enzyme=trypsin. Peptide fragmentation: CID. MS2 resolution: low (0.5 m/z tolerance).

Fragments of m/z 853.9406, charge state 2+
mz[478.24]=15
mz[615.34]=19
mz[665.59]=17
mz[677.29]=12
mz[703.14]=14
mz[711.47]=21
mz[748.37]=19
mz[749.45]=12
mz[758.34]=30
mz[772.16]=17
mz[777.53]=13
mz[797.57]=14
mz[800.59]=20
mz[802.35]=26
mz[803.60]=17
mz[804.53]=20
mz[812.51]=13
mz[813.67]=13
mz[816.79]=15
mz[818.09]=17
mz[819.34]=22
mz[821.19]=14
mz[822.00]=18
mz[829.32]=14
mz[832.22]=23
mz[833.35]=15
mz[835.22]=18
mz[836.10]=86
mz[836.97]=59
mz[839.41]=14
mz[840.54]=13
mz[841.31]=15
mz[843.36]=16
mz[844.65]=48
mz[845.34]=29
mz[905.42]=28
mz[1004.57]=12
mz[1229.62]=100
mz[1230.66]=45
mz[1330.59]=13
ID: GGVYTPGAVFGPTDLQK
Posterior probability: 90%
Next best: -
PTMs: none
Molecular formula: C78H119N19O24
Calculated monoisotopic mass: 1705.8675 Da
Precursor mass error: -0.5 ppm
Bond coverage: 5 of 16
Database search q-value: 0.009
Order taken from the database: G1-Y4, P6-A8, G11-K17
Peak labels:
1229.62	y12
844.65	p-H2O++
1230.66	y12 isotope
758.34	y7
905.42	y8
802.35	b9
615.34	y12++
478.24	b5
703.14	b8
1330.59	y13
1004.57	y9